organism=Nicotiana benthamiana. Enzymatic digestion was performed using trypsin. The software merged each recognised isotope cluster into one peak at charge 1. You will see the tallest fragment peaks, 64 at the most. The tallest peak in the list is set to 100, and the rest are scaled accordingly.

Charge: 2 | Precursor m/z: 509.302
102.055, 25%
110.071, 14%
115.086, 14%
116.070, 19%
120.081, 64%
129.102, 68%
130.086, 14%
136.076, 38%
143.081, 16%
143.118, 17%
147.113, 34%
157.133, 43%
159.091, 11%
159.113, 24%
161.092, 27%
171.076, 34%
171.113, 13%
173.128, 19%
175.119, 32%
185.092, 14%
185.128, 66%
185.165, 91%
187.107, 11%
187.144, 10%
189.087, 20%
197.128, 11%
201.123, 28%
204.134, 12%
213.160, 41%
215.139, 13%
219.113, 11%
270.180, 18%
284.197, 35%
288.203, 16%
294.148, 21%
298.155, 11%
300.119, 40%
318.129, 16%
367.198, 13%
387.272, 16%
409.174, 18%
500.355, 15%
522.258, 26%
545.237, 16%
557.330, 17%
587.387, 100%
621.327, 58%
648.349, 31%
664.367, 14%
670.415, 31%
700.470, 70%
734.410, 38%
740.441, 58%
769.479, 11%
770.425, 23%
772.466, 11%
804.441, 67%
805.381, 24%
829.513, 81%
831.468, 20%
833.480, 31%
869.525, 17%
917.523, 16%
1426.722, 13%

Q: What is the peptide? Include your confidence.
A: LAVIVLDM[Oxidation]K
Match probability: 0.99
Next best: none close

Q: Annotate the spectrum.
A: y1-H2O at 129.10 | y1-NH3 at 130.09 | y1 at 147.11 | a2 at 157.13 | b2 at 185.13 | b3 at 284.20 | y2 at 294.15 | y3 at 409.17 | y4 at 522.26 | y5-CH4SO at 557.33 | y5 at 621.33 | y6-CH4SO at 670.42 | y6 at 734.41 | y7-CH4SO at 769.48 | y7 at 833.48

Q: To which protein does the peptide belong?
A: Protein CMSS1 (LOC107797834, A0A1S4AI04, Nicotiana tabacum), residues 214 to 222 (not unique: other genes encoding it, 2).